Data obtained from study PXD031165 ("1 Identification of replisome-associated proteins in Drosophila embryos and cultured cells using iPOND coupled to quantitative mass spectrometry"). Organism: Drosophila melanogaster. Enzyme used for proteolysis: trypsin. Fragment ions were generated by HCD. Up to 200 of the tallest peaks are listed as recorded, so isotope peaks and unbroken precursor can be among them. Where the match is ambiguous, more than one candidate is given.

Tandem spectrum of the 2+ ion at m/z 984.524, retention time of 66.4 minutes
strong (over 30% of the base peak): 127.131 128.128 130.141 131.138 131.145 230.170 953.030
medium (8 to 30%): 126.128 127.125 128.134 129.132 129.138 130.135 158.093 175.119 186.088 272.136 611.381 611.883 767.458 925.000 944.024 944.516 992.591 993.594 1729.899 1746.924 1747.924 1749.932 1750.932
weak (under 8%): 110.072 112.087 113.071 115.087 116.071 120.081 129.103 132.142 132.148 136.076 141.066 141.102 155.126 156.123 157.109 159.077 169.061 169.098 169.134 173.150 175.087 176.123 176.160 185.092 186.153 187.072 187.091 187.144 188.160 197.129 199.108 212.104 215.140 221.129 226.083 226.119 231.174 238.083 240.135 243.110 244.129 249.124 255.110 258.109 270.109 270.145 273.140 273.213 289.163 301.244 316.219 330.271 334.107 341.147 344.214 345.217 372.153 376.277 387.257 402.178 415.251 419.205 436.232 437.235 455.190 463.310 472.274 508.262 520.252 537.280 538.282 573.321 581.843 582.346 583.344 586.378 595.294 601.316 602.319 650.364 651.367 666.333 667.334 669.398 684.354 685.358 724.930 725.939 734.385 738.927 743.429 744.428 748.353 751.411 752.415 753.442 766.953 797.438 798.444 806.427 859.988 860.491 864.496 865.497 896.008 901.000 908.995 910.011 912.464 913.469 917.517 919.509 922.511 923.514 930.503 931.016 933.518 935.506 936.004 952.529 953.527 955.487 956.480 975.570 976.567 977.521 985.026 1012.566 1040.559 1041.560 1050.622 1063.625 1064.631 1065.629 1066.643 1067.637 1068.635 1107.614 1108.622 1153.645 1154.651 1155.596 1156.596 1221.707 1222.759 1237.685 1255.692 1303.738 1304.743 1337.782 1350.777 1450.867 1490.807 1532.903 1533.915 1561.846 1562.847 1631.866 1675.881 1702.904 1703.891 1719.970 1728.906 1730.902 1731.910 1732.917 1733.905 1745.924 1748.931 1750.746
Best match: NAGEM[Oxidation]IDK[TMT6plex]LTLTFNR
Conf.: 0.99
PTMs: oxidation on M5 and a TMT 6/10/11-plex tag on K8; Matched intensity: 46%; Backbone bonds with an ion: 11 of 14; Measured neutral mass: 1967.033 Da
Interpreted peaks:
* 130.141 = reporter ion
* 128.128 = reporter ion
* 131.138 = reporter ion
* 127.131 = reporter ion
* 131.145 = reporter ion
* 230.170 = intact tag
* 175.119 = y1
* 129.138 = reporter ion
* 130.135 = reporter ion
* 126.128 = reporter ion
* 129.132 = reporter ion
* 611.381 = y8 2+
* 127.125 = reporter ion
* 158.093 = a2
* 186.088 = b2
* 128.134 = reporter ion
* 272.136 = y2-NH3
* 751.411 = y6
* 864.496 = y7
* 650.364 = y5
* 537.280 = y4
* 865.497 = y7 isotope
* 120.081 = Imm-F
* 752.415 = y6 isotope
* 952.529 = precursor-CH4SO 2+
* 1041.560 = b8-CH4SO isotope
* 436.232 = y3
* 372.153 = b4
* 243.110 = b3
* 419.205 = y3-NH3
* 289.163 = y2
* 1040.559 = b8-CH4SO
* 520.252 = y4-NH3
* 231.174 = intact tag isotope
* 651.367 = y5 isotope
* 112.087 = Imm-R-NH3
* 226.083 = b3-NH3
* 169.061 = b2-NH3
* 132.142 = reporter ion isotope
* 538.282 = y4 isotope
* 437.235 = y3 isotope
* 176.123 = y1 isotope
* 157.109 = y1-H2O
* 455.190 = b5-CH4SO
* 1532.903 = y11-CH4SO
* 1153.645 = b9-CH4SO
* 187.091 = b2 isotope
* 734.385 = y6-NH3
* 273.140 = y2-NH3 isotope
* 132.148 = reporter ion isotope